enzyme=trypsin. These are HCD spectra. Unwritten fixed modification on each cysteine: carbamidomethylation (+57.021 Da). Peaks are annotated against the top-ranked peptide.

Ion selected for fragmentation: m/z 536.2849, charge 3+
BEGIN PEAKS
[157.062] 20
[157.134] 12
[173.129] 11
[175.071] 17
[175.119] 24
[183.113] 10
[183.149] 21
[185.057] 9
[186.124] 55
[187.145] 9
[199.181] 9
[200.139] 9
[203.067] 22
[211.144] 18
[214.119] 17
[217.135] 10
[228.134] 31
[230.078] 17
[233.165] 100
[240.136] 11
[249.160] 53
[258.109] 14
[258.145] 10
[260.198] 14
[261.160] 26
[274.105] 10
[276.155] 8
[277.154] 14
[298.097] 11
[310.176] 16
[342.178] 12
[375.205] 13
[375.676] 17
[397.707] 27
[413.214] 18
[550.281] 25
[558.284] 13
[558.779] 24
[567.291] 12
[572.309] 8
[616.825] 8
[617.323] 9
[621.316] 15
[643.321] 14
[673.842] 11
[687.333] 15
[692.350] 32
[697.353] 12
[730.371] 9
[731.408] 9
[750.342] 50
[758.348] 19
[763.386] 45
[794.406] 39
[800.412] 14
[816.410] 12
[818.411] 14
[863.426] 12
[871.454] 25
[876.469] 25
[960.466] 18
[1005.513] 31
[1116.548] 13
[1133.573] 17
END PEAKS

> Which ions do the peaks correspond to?
276.155 y2 +EK, 413.214 y3 +H, 550.281 y4 +H, 621.316 y5 +A, 692.350 y6 +A, 763.386 y7 +A, 876.469 y8 +L, 1005.513 y9 +E, 1133.573 y10 +Q, 567.291 y10^2, 616.825 y11^2 +V, 673.842 y12^2 +N, 261.160 b2 +FL, 375.205 b3 +N, 258.145 y2-18, 1116.548 y10-17, 558.284 y10-18^2, 558.779 y10-17^2, 233.165 a2, 214.119 int. AAA, 342.178 int. NVQ, 617.323 y11^2 iso1

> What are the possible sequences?
FLNVQELAAAHHEK
Conf.: 99%
Apparently also in the isolation window: SDALDYVYK, charge 2, m/z 537.26; its peaks: 203.067 b2, 274.105 b3, 310.176 y2, 572.309 y4, 687.333 y5, 871.454 y7